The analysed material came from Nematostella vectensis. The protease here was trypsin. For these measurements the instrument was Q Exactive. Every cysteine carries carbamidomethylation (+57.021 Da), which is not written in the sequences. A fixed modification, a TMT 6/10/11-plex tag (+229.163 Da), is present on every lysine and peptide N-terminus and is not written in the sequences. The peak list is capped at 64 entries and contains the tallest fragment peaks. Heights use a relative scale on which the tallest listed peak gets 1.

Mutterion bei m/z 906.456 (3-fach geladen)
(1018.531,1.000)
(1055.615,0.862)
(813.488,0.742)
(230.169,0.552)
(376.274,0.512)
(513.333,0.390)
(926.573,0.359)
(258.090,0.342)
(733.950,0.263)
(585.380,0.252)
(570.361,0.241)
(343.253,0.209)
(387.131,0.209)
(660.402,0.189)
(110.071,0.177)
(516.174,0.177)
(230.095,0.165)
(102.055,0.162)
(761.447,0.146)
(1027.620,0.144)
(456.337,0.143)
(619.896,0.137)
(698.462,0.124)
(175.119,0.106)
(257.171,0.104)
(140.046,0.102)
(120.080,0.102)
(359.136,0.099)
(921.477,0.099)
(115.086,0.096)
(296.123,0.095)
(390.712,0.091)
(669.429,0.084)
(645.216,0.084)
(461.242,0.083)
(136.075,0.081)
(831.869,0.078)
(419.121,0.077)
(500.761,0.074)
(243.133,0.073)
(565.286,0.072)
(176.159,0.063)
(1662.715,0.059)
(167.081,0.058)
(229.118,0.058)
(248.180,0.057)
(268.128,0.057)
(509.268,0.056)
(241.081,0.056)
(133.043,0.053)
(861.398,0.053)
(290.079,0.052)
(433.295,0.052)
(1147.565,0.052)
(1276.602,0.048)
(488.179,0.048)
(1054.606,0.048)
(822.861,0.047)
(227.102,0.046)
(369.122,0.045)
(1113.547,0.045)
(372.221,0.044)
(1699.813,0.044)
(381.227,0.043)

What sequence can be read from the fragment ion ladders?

The neutral mass calculated from the precursor m/z 906.456 and charge 3+ is 2716.346 Da.

For the y series, read from the C-terminus and start from water plus a proton (19.018):
y1 376.274: +357.256 = K(+229.16)
y2 513.333: +137.059 = H
y3 660.402: +147.069 = F
y4 761.447: +101.045 = T
y5 921.477: +160.030 = C(+57.02)
y6 1018.531: +97.054 = P
y7 1147.565: +129.034 = E
y8 1276.602: +129.037 = E
MH+ - last y ion: 1440.75 = residues not identified by this step

Take a proton (1.007) as the start and read the b series from the N-terminus:
b1 343.253: +342.246 = L/I with the terminal +229.16
b2 456.337: +113.084 = L/I
b3 585.380: +129.043 = E
b4 698.462: +113.082 = L/I
b5 813.488: +115.026 = D
b6 926.573: +113.085 = L/I
b7 1055.615: +129.042 = E
b? 1699.813: +644.198 = residues not identified by this step

b 1055.615 plus y 1276.602 differs from the neutral mass plus two protons by 386.14 = residues not identified by this step

These steps get as far as LLELDLE[gap 386.14]EEPCTFHK, leaving the gaps open. L is written for L/I.

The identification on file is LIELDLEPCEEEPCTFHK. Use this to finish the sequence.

The gap of 386.14 is PC[Carbamidomethyl]E, calculated 386.126.
Whole peptide: calculated 2716.349 Da, measured 2716.346.

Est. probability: 99%
Assignments:
376.274  y1
513.333  y2
257.171  y2^2
660.402  y3
761.447  y4
381.227  y4^2
921.477  y5
461.242  y5^2
1018.531  y6
1147.565  y7
1276.602  y8
831.869  y11^2
343.253  b1
456.337  b2
585.380  b3
698.462  b4
813.488  b5
926.573  b6
1055.615  b7
1699.813  b12
372.221  y4-H2O^2
500.761  y6-H2O^2
565.286  y7-H2O^2
822.861  y11-H2O^2
1027.620  a7
227.102  internal-EP
229.118  internal-LD
230.095  internal-PC-CO
243.133  internal-IE
258.090  internal-PC
290.079  internal-CE
359.136  internal-PCT
369.122  internal-EPC-H2O
387.131  internal-EPC
419.121  internal-CEE
488.179  internal-EPCT
516.174  internal-EPCE
645.216  internal-PCEEE
102.055  imm. E
110.071  imm. H
120.080  imm. F
133.043  imm. C(cam)
230.169  whole tag